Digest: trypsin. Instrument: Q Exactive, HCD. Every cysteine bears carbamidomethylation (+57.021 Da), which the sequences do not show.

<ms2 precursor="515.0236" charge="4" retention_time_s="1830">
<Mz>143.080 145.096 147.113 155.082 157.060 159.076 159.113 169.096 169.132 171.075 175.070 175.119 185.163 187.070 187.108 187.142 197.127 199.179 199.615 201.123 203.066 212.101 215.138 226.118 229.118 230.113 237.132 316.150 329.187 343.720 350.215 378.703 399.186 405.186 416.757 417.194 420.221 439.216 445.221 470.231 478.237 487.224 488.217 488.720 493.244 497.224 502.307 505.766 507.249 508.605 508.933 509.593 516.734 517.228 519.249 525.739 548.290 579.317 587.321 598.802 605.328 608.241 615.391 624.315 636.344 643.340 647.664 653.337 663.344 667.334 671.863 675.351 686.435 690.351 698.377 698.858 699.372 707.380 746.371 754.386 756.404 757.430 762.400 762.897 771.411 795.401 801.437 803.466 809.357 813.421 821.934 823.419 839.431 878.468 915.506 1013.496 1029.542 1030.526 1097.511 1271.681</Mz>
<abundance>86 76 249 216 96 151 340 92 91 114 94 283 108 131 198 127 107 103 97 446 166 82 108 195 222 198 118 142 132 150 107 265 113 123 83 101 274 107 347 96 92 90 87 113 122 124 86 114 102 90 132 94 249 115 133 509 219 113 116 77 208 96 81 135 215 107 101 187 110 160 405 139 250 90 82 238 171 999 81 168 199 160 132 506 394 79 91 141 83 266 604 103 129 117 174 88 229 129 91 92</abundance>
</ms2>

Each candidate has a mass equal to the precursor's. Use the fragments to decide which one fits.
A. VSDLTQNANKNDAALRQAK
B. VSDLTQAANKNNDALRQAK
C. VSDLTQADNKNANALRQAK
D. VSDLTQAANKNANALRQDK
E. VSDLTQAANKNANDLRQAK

B. Matches among the b and y ions: 12 for A, 18 for B, 14 for C, 15 for D and 16 for E.

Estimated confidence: 0.99
Explained peaks:
- 147.11: y1
- 502.31: y4
- 615.39: y5
- 686.44: y6
- 343.72: y6²⁺
- 915.51: y8
- 1029.54: y9
- 579.32: y10²⁺
- 1271.68: y11
- 636.34: y11²⁺
- 671.86: y12²⁺
- 707.38: y13²⁺
- 771.41: y14²⁺
- 821.93: y15²⁺
- 548.29: y15³⁺
- 878.47: y16²⁺
- 653.34: y18³⁺
- 187.11: b2
- 201.12: y2-NH3
- 329.19: y3-NH3
- 663.34: y12-NH3²⁺
- 698.38: y13-H2O²⁺
- 698.86: y13-NH3²⁺
- 762.40: y14-H2O²⁺
- 762.90: y14-NH3²⁺
- 813.42: y15-NH3²⁺
- 169.10: b2-H2O
- 505.77: b10-H2O²⁺
- 159.11: a2
- 143.08: int. AA
- 159.08: int. DA-CO
- 175.07: int. SD-CO
- 187.07: int. DA
- 187.14: int. LT-CO
- 197.13: int. LT-H2O
- 203.07: int. SD
- 212.10: int. TQ-H2O
- 215.14: int. LT
- 229.12: int. DL
- 230.11: int. TQ
- 316.15: int. SDL
- 417.19: int. SDLT